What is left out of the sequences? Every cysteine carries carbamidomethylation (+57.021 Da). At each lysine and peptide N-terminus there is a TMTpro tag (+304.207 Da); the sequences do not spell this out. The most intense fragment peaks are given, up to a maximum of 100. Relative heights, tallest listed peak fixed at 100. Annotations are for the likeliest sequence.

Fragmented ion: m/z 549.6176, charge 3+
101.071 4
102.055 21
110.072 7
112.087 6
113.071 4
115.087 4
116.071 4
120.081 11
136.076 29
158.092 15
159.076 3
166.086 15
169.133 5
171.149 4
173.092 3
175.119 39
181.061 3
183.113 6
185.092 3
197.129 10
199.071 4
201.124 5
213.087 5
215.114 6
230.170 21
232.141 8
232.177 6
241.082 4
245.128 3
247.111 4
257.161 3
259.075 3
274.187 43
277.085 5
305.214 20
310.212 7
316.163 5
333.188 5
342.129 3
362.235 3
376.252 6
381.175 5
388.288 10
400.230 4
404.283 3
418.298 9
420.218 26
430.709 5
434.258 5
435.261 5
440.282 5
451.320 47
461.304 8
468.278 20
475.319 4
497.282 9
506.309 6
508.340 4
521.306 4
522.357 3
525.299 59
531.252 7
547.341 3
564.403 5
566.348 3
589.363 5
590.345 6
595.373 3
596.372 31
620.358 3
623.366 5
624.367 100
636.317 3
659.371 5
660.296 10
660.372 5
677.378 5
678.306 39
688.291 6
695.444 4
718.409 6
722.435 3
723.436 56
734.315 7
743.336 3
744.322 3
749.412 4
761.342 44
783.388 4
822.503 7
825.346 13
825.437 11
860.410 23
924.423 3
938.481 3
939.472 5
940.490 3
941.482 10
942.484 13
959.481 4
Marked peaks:
m/z 175.119: y1
m/z 232.141: y2
m/z 333.188: y3
m/z 420.218: y4
m/z 678.306: y6
m/z 825.346: y7
m/z 468.278: b1
m/z 525.299: b2
m/z 624.367: b3
m/z 723.436: b4
m/z 822.503: b5
m/z 158.092: y1-NH3
m/z 215.114: y2-NH3
m/z 316.163: y3-NH3
m/z 531.252: y5-H2O
m/z 660.296: y6-H2O
m/z 761.342: y7-CH4SO
m/z 860.410: y8-CH4SO
m/z 959.481: y9-CH4SO
m/z 440.282: a1
m/z 596.372: a3
m/z 695.444: a4
m/z 159.076: internal-TG
m/z 247.111: internal-VM(ox)
m/z 259.075: internal-M(ox)E-H2O
m/z 277.085: internal-M(ox)E
m/z 102.055: immonium E
m/z 112.087: immonium R-NH3
m/z 136.076: immonium Y
m/z 305.214: intact tag
Rank 1: YGVVVM(ox)EESTGR (confidence 99%)
Modified residues: oxidation on M6
Error: +0.2 ppm
Cleavages seen: 10 of 11
From protein: Mannose-1-phosphate guanylyltransferase 1 (CYT1, O22287)
Position in protein: 145-156
Taxon: Arabidopsis thaliana
Measured neutral mass: 1645.831 Da
Residues whose order the peaks leave open: none

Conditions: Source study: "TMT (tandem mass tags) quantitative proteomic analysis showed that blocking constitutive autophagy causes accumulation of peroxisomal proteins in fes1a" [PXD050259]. The sample derives from Arabidopsis thaliana. Sample conditions: material: seedlings; medium: MS solid medium. enzyme=trypsin. Which instrument and fragmentation? Q Exactive HF and HCD.